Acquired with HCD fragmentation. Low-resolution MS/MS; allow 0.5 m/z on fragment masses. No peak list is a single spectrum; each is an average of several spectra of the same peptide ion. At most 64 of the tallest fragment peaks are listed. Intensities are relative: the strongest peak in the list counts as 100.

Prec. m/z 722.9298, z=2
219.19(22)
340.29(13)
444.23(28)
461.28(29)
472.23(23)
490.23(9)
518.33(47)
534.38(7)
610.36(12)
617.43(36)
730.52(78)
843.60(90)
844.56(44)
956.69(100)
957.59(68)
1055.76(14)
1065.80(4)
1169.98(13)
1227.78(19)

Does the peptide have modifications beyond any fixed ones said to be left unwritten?
None.

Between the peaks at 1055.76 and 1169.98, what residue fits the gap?
A gap of 114.22 fits asparagine (N), residue mass 114.04.

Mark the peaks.
- y9+, 956.69
- y8+, 843.60
- y7+, 730.52
- y9+ M+1, 957.59
- y5+, 518.33
- y8+ M+1, 844.56
- y6+, 617.43
- a5+, 461.28
- b5-NH3+, 472.23
- b2+, 219.19
- y10+, 1055.76
- y11+, 1169.98

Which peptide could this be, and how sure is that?
FAGNVLLIVNVASK
Estimated probability: 0.99

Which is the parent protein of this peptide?
Thioredoxin/glutathione peroxidase BtuE (btuE, P06610), residues 23 to 36.

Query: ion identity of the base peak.
mz=956.69; ion=y9+; description=the last 9 residues (LLIVNVASK), charge 1+

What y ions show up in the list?
y5, y6, y7, y8, y9, y10 and y11.

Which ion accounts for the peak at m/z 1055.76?
The ion y10+ accounts for m/z 1055.76: the last 10 residues (VLLIVNVASK), charge 1+.